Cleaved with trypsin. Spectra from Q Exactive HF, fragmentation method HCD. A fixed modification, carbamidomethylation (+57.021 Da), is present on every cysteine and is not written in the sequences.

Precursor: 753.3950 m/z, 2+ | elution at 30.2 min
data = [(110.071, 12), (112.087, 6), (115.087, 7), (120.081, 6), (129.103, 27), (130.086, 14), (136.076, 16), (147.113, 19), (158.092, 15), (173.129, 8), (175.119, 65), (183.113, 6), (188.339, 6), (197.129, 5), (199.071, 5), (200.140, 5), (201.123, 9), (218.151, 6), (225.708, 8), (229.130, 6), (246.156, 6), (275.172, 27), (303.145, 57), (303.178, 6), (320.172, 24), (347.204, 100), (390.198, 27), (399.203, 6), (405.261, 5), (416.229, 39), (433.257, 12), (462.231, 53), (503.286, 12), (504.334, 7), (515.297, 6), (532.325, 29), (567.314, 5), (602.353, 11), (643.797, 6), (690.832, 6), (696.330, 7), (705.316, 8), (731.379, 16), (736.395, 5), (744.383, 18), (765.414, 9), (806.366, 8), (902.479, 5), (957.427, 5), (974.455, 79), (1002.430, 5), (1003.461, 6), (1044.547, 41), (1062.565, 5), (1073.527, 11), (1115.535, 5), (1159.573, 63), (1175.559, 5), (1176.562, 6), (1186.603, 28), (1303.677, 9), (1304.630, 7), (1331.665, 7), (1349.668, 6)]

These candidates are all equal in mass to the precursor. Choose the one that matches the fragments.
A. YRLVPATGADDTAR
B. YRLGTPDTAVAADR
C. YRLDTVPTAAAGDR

Selected: A, YRLVPATGADDTAR.

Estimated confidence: 99%
Peaks accounted for: 347.204 [y3] | 974.455 [y10] | 175.119 [y1] | 1159.573 [b11] | 303.145 [b2-17] | 462.231 [y4] | 1044.547 [b10] | 416.229 [b3-17] | 532.325 [b4] | 1186.603 [y12] | 320.172 [b2] | 744.383 [precursor-18^2] | 136.076 [immonium Y] | 158.092 [y1-17] | 433.257 [b3] | 1073.527 [y11] | 705.316 [y7] | 806.366 [y8] | 1331.665 [b13] | 246.156 [y2] | 229.130 [y2-17] | 112.087 [immonium R-17] | 515.297 [b4-17] | 957.427 [y10-17] | 405.261 [a3] | 197.129 [VP internal]